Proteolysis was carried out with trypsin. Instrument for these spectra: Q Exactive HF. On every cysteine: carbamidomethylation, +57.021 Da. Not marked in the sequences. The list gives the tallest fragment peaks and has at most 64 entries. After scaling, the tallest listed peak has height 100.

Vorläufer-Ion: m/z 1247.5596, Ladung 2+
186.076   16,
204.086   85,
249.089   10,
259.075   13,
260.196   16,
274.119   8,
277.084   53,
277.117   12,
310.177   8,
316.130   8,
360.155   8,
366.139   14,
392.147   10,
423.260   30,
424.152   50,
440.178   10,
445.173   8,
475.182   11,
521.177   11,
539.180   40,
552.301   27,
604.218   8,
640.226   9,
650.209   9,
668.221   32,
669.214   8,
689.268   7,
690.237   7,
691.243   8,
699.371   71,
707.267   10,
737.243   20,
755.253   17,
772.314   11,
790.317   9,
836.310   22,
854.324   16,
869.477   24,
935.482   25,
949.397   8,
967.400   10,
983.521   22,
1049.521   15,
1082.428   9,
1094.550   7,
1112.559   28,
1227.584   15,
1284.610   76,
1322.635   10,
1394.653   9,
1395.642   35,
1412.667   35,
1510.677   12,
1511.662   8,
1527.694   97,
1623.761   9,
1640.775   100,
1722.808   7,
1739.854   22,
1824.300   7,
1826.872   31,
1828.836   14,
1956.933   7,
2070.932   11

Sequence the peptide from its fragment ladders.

Charge 2+ and m/z 1247.5596 put the neutral mass of the precursor at 2493.105 Da.

In the y series, reading runs from the C-terminus and begins at water plus a proton (19.018):
y2 260.196: +241.178 = a mass that would fit K + L/I
y3 423.260: +163.064 = Y
y4 552.301: +129.041 = E
y5 699.371: +147.070 = F
y7 869.477: +170.106 = a mass that would fit A + V, or G + L/I
y8 983.521: +114.044 = N
y9 1112.559: +129.038 = E
y10 1227.584: +115.025 = D
y11 1284.610: +57.026 = G
y12 1412.667: +128.057 = Q
y13 1527.694: +115.027 = D
y14 1640.775: +113.081 = L/I
y15 1739.854: +99.079 = V
y16 1826.872: +87.018 = S
y18 2070.932: +244.060 = a mass that would fit D + E
Delta (MH+ - last y): 423.18 = a gap of unknown composition

Reading the b ions from the N-terminus, with a proton (1.007) as the start:
b2 277.084: +276.077 = a mass that would fit E + M(+15.99)
b3 424.152: +147.068 = F
b4 539.180: +115.028 = D
b5 668.221: +129.041 = E
b6 755.253: +87.032 = S
b7 854.324: +99.071 = V
b8 967.400: +113.076 = L/I
b9 1082.428: +115.028 = D

Partial sequence: [gap 276.077]FDESVLDQGDEN[gap 170.106]FEY[gap 241.178]. Each L may be isoleucine.

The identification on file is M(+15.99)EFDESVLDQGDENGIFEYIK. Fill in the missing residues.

M(+15.99)E accounts for the 276.077 gap (calc. 276.078).
GI accounts for the 170.106 gap (calc. 170.106).
IK accounts for the 241.178 gap (calc. 241.179).
Calculated mass 2493.089 Da; observed 2493.105 Da.

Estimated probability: 90%
Peak labels:
y(14): 1640.775
y(13): 1527.694
y(11): 1284.610
y(5): 699.371
b(2): 277.084
b(3): 424.152
b(4): 539.180
y(12): 1412.667
y(12)-NH3: 1395.642
b(5): 668.221
y(16): 1826.872
y(3): 423.260
y(9): 1112.559
y(4): 552.301
y(7): 869.477
y(8): 983.521
y(15): 1739.854
b(7)-H2O: 836.310
b(6)-H2O: 737.243
b(6): 755.253
y(2): 260.196
b(7): 854.324
y(10): 1227.584
b(2)-H2O: 259.075
int EF: 277.117
y(13)-NH3: 1510.677
y(18): 2070.932
b(4)-CH4SO: 475.182
a(2): 249.089
int FEY: 440.178
int EFD: 392.147
b(8): 967.400
b(5)-H2O: 650.209
y(14)-NH3: 1623.761
y(12)-H2O: 1394.653
a(5): 640.226
b(9): 1082.428
b(8)-H2O: 949.397
b(3)-CH4SO: 360.155
y(15)-NH3: 1722.808
y(9)-H2O: 1094.550